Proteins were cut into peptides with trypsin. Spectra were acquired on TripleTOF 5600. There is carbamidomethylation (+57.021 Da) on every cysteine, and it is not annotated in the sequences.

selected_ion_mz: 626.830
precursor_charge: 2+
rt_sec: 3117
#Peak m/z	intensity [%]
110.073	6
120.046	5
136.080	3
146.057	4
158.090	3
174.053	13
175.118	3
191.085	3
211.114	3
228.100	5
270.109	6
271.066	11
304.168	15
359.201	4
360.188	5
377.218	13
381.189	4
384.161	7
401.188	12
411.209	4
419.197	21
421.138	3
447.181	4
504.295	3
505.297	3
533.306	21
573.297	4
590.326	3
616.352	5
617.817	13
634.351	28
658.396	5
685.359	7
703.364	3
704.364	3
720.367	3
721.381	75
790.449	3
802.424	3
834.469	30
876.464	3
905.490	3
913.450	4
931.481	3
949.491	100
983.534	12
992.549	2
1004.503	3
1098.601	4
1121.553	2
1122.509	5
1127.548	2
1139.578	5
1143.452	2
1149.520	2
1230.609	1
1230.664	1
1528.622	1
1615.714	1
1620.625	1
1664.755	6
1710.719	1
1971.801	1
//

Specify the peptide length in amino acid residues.
11 residues.

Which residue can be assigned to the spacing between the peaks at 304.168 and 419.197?
Observed difference: 115.029. Matching residue: aspartate (D). Residue mass: 115.027.

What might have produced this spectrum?
LW(+3.99)DLSTGVTTR (probable, 90%)

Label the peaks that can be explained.
158.090 y1-NH3
175.118 y1
304.168 b2
359.201 y3-H2O
360.188 y3-NH3
377.218 y3
401.188 b3-H2O
419.197 b3
533.306 y5
616.352 y6-H2O
617.817 precursor-H2O++
634.351 y6
703.364 y7-H2O
704.364 y7-NH3
720.367 b6
721.381 y7
834.469 y8
931.481 y9-H2O
949.491 y9
1121.553 y10-H2O
1139.578 y10

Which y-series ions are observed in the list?
y1, y3, y5, y6, y7, y8, y9 and y10.